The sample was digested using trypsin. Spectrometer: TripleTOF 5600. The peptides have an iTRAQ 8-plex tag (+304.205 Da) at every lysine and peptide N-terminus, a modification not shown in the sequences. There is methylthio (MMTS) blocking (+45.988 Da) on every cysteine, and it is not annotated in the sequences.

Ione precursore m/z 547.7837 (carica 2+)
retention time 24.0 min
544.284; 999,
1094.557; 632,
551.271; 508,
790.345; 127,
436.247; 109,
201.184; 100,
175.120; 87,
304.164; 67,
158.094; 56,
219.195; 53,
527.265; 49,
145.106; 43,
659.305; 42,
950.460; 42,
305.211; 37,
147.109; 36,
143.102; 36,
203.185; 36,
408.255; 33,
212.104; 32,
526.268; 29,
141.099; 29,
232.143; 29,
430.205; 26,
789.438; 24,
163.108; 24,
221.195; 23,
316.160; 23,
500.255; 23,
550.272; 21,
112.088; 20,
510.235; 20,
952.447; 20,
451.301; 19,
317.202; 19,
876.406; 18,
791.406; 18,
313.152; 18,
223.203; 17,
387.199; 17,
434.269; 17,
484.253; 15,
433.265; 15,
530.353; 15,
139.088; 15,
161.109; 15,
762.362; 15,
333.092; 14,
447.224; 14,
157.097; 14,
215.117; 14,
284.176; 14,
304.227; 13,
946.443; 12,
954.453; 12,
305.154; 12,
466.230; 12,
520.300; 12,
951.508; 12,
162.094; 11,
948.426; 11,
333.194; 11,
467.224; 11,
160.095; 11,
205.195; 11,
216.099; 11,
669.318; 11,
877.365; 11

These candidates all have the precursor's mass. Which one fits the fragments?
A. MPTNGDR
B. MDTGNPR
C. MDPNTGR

It is C, MDPNTGR. b and y ion matches: 3 for A, 5 for B and 9 for C.

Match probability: 0.99
Assignments: 158.094 is y1-NH3; 175.120 is y1; 215.117 is y2-NH3; 232.143 is y2; 305.211 is cleaved tag; 316.160 is y3-NH3; 333.194 is y3; 408.255 is a1; 430.205 is y4-NH3; 436.247 is b1; 447.224 is y4; 526.268 is y5-H2O; 527.265 is y5-NH3; 544.284 is y5; 551.271 is b2; 659.305 is y6; 762.362 is b4